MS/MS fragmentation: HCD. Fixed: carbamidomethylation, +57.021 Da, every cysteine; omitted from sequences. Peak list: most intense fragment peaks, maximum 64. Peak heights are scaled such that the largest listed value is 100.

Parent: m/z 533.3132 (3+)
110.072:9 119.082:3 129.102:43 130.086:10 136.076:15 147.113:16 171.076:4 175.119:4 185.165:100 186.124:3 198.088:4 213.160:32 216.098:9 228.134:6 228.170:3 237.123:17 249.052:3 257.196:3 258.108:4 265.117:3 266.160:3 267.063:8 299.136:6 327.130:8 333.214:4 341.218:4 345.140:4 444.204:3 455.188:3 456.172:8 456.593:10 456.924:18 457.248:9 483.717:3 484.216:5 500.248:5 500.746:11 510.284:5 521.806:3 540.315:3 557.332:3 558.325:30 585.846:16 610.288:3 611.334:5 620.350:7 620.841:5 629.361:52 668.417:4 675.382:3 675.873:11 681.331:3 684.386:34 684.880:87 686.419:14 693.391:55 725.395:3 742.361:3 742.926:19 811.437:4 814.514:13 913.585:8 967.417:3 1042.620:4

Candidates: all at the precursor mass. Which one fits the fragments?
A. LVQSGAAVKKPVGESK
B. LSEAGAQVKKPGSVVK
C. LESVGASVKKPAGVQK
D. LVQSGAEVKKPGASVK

D
Compare the matched b and y ions: 10 for A, 2 for B, 2 for C and 14 for D.

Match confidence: 99%
Peak annotations: 147.11 y1, 333.21 y3, 558.33 y6, 686.42 y7, 814.51 y8, 913.59 y9, 1042.62 y10, 557.33 y11 2+, 585.85 y12 2+, 629.36 y13 2+, 693.39 y14 2+, 742.93 y15 2+, 213.16 b2, 341.22 b3, 129.10 y1-H2O, 130.09 y1-NH3, 228.17 y2-H2O, 540.32 y6-H2O, 620.35 y13-H2O 2+, 684.39 y14-H2O 2+, 684.88 y14-NH3 2+, 185.17 a2, 198.09 int(QS-H2O), 216.10 int(QS), 228.13 int(VQ), 257.20 int(KK), 258.11 int(GAE), 345.14 int(SGAE)